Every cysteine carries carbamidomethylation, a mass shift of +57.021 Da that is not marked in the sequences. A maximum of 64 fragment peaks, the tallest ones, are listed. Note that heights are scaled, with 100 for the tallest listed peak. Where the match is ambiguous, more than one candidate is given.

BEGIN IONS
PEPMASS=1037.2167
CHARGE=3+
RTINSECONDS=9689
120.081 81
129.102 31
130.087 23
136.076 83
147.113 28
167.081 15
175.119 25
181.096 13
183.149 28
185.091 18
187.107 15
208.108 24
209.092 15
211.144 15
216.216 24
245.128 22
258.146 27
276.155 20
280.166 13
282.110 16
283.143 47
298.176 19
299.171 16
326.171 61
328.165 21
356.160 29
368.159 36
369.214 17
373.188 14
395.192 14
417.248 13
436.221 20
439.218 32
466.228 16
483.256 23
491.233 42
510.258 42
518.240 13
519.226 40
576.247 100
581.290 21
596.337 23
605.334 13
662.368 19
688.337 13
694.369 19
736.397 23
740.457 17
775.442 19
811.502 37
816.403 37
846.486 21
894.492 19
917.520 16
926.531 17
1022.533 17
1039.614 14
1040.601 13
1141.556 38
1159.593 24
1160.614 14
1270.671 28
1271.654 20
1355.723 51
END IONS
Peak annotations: 147.11 -> y1; 276.16 -> y2; 439.22 -> y3; 510.26 -> y4; 581.29 -> y5; 694.37 -> y6; 894.49 -> y8; 1022.53 -> y9; 1355.72 -> y12; 373.19 -> b3; 1159.59 -> b10; 129.10 -> y1-H2O; 130.09 -> y1-NH3; 258.15 -> y2-H2O; 208.11 -> b2-H2O; 209.09 -> b2-NH3; 356.16 -> b3-NH3; 518.24 -> b4-H2O; 519.23 -> b4-NH3; 576.25 -> b5-NH3; 688.34 -> b6-H2O; 816.40 -> b7-H2O; 1141.56 -> b10-H2O; 167.08 -> internal PS-H2O; 183.15 -> internal PI-CO; 185.09 -> internal PS; 211.14 -> internal PI; 245.13 -> internal PF; 280.17 -> internal PSL-H2O; 298.18 -> internal PSL; 299.17 -> internal GLQ; 326.17 -> internal PID; 368.16 -> internal FYG; 369.21 -> internal PSLA; 483.26 -> internal PSLAN; 596.34 -> internal PSLANL; 120.08 -> F immonium; 136.08 -> Y immonium
Best match: QPFYGLQPIDPSLANLPVHQSLLAAYEK
Estimated confidence: 0.90
PTMs: none
Mass error: -0.0 ppm
Bonds covered: 11 of 27
Protein match: YcaO domain-containing protein (PMI0707, B4EVA0)
Location: 548-575
Organism: Proteus mirabilis
Residues the ladder does not order: Q1-F3, Y4-D10, P11-L16, P17-H19, S21-L22

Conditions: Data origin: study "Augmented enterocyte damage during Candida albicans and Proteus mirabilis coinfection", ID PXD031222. The study covers Candida albicans and Proteus mirabilis HI4320. The proteins underwent trypsin digestion. MS/MS acquired on Q Exactive HF.